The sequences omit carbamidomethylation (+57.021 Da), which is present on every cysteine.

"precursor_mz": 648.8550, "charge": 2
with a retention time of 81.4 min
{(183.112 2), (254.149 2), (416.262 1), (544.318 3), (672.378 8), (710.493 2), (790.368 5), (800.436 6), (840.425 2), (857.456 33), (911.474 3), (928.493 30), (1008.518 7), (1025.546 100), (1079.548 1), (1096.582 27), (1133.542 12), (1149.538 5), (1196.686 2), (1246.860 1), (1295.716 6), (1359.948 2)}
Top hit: VTAPAGQQQLQR (99%)
Calculated monoisotopic mass: 1295.6946 Da
Precursor mass error: +0.7 ppm
Explained intensity: 86%
Cleavages seen: 8 of 11
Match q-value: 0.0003
Protein match: glutamate synthase (ferredoxin) (LOC112286024, A0A7I4EPB0)
Species: Physcomitrium patens
Measured neutral mass: 1295.695 Da
Order taken from the database: V1-T2, L10-R12
What each peak is:
| m/z | ion |
|---|---|
| 416.262 | y3 |
| 544.318 | y4 |
| 672.378 | y5 |
| 800.436 | y6 |
| 857.456 | y7 |
| 928.493 | y8 |
| 1025.546 | y9 |
| 1096.582 | y10 |
| 840.425 | y7-NH3 |
| 911.474 | y8-NH3 |
| 1008.518 | y9-NH3 |
| 1079.548 | y10-NH3 |
| 183.112 | b2-H2O |
| 254.149 | b3-H2O |

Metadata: Species sampled: Physcomitrium patens. The proteins were cleaved with trypsin. Spectra were acquired on LTQ Orbitrap Velos.